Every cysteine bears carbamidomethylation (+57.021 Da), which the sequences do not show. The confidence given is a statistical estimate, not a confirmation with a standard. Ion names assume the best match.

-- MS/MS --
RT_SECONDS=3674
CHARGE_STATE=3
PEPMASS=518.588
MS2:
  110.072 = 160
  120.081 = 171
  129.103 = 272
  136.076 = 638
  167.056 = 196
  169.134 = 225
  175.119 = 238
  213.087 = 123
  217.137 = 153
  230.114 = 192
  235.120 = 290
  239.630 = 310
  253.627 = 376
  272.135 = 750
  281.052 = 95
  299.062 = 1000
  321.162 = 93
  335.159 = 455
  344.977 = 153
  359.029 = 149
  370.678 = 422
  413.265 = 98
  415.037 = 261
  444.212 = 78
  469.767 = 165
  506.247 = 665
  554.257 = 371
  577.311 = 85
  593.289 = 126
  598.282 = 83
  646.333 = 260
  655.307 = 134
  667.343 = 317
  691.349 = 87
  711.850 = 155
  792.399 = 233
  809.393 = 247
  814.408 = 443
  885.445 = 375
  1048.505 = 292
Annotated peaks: 175.119 (y1), 554.257 (y4), 667.343 (y5), 814.408 (y6), 885.445 (y7), 1048.505 (y8), 593.289 (y9(2+)), 272.135 (b2), 506.247 (b4), 253.627 (b4(2+)), 335.159 (b5(2+)), 370.678 (b6(2+)), 444.212 (b7(2+)), 213.087 (DP internal), 235.120 (PH internal), 110.072 (imm(H)), 120.081 (imm(F)), 136.076 (imm(Y))
Sequence: RDPHYAFLSYER, 99%
Mods: none
Molecular formula: C71H100N20O20
Calculated mass: 1552.7423 Da
Explained intensity: 58%
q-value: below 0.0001
Species: Caenorhabditis elegans

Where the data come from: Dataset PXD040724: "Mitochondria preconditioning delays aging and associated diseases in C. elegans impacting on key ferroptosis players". The sample comes from Caenorhabditis elegans. Recorded for this sample: material: whole worms; extract: tryptic digest of worm lysate. Enzyme used for proteolysis: trypsin. The data come from Q Exactive.